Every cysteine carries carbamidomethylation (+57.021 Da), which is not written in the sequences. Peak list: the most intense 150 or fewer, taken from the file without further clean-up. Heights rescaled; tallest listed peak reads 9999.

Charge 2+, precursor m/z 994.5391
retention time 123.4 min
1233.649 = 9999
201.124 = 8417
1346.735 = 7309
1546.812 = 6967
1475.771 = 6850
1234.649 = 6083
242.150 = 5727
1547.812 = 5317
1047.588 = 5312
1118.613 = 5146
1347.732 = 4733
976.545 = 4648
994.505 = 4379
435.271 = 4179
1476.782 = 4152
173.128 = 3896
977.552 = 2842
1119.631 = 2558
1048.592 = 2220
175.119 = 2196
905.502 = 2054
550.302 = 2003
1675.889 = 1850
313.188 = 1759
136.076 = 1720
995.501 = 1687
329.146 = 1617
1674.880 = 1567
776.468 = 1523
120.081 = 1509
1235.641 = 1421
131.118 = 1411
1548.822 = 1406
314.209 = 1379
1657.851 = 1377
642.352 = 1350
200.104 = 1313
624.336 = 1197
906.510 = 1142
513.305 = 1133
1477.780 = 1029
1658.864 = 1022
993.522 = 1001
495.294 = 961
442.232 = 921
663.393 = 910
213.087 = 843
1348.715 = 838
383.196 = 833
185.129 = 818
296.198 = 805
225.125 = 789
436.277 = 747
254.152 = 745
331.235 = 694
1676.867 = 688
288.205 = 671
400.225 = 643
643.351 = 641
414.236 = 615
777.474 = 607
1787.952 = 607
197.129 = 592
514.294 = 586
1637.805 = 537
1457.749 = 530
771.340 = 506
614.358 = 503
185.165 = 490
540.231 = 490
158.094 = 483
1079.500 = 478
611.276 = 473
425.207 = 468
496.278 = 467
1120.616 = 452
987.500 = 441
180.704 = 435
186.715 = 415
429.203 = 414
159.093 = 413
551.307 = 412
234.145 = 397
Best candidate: TVIQAEIDAAAELIDFLR
How sure: almost certain, 99%
Close rivals: none close
Modified residues: none; Formula: C89H146N22O29; Error: +0.5 ppm; Order not fixed by the main ion series: T1-V2
Peaks accounted for:
* 120.081 = imm(F)
* 158.094 = y1-NH3
* 173.128 = a2
* 175.119 = y1
* 200.104 = internal QA
* 201.124 = b2
* 242.150 = internal IQ
* 288.205 = y2
* 296.198 = b3-H2O
* 313.188 = internal IQA
* 314.209 = b3
* 329.146 = internal QAE
* 435.271 = y3
* 436.277 = y3 isotope
* 442.232 = internal IQAE
* 495.294 = b5-H2O
* 496.278 = b5-NH3
* 513.305 = b5
* 550.302 = y4
* 551.307 = y4 isotope
* 624.336 = b6-H2O
* 642.352 = b6
* 643.351 = b6 isotope
* 663.393 = y5
* 776.468 = y6
* 777.474 = y6 isotope
* 905.502 = y7
* 906.510 = y7 isotope
* 976.545 = y8
* 977.552 = y8 isotope
* 1047.588 = y9
* 1048.592 = y9 isotope
* 1118.613 = y10
* 1233.649 = y11
* 1234.649 = y11 isotope
* 1346.735 = y12
* 1347.732 = y12 isotope
* 1457.749 = y13-H2O
* 1475.771 = y13
* 1476.782 = y13 isotope
* 1477.780 = y13 2nd isotope
* 1546.812 = y14
* 1547.812 = y14 isotope
* 1548.822 = y14 2nd isotope
* 1657.851 = y15-NH3
* 1658.864 = y15-NH3 isotope
* 1674.880 = y15
* 1675.889 = y15 isotope
* 1787.952 = y16

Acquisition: The proteins underwent trypsin digestion. Acquisition instrument: Q Exactive HF.